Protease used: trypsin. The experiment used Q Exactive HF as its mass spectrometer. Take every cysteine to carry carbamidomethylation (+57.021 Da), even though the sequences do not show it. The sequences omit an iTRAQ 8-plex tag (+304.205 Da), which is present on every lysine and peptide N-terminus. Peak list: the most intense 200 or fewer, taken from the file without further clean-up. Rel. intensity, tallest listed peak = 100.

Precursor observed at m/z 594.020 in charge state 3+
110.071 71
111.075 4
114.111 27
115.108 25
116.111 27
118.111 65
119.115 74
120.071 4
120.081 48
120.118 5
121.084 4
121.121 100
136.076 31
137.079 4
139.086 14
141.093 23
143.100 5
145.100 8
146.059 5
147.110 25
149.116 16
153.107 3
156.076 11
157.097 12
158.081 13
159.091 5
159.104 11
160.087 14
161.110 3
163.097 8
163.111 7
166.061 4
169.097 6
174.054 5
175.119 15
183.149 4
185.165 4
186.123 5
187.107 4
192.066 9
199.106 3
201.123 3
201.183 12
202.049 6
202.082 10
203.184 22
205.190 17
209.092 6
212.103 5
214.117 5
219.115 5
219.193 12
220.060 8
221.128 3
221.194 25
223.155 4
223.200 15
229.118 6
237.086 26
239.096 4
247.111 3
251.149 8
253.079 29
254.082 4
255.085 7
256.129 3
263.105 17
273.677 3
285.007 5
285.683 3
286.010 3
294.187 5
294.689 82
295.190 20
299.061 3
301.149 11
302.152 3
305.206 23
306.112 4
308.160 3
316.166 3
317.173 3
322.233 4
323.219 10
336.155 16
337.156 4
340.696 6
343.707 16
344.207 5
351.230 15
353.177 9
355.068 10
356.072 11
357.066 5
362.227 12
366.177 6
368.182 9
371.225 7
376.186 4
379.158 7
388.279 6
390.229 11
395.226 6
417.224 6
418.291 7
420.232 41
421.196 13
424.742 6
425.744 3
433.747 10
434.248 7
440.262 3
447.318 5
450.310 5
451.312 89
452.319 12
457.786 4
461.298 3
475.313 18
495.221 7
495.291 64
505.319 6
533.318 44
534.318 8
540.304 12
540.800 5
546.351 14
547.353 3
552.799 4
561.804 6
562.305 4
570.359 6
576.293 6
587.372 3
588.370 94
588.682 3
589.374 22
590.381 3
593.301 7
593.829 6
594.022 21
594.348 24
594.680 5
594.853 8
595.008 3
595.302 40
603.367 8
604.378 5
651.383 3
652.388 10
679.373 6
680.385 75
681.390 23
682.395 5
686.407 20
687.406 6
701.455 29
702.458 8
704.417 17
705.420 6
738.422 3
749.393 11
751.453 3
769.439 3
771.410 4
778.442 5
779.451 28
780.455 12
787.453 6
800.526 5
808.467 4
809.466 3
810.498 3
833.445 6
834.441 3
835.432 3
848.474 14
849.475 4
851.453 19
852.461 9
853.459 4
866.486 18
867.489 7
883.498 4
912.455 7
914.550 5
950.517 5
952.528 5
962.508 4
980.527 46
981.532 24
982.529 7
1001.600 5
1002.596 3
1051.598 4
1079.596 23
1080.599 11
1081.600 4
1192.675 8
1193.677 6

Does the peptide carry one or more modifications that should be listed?
None.

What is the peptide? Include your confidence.
1) DLFVSNVIHK	99%

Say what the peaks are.
110.071 -> imm(H); 111.075 -> imm(H) isotope; 114.111 -> reporter; 115.108 -> reporter; 116.111 -> reporter; 118.111 -> reporter; 119.115 -> reporter; 120.118 -> reporter; 121.121 -> reporter; 169.097 -> internal VS-H2O; 186.123 -> internal NV-CO; 187.107 -> internal VS; 214.117 -> internal NV; 251.149 -> internal IH; 294.689 -> y2^2+; 295.190 -> y2^2+ isotope; 301.149 -> internal VSN; 302.152 -> internal VSN isotope; 351.230 -> y3^2+; 420.232 -> b1; 451.312 -> y1; 452.319 -> y1 isotope; 457.786 -> y5^2+; 505.319 -> a2; 533.318 -> b2; 534.318 -> b2 isotope; 570.359 -> y2-H2O; 588.370 -> y2; 589.374 -> y2 isotope; 590.381 -> y2 2nd isotope; 594.022 -> p^3+; 652.388 -> a3; 680.385 -> b3; 681.390 -> b3 isotope; 682.395 -> b3 2nd isotope; 701.455 -> y3; 702.458 -> y3 isotope; 751.453 -> a4; 779.451 -> b4; 780.455 -> b4 isotope; 800.526 -> y4; 848.474 -> b5-H2O; 849.475 -> b5-H2O isotope; 866.486 -> b5; 867.489 -> b5 isotope; 914.550 -> y5; 952.528 -> a6; 962.508 -> b6-H2O; 980.527 -> b6; 981.532 -> b6 isotope; 982.529 -> b6 2nd isotope; 1001.600 -> y6; 1002.596 -> y6 isotope; 1051.598 -> a7; 1079.596 -> b7; 1080.599 -> b7 isotope; 1081.600 -> b7 2nd isotope; 1192.675 -> b8; 1193.677 -> b8 isotope

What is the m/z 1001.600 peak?
The peak at m/z 1001.600 is assigned to y6, which represents the last 6 residues (SNVIHK), charge 1+.

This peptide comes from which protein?
Serpin 3 (A0A0A0U6U7), residues 342 to 351; it is shared, with other genes numbering 1.

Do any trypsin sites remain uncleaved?
Zero.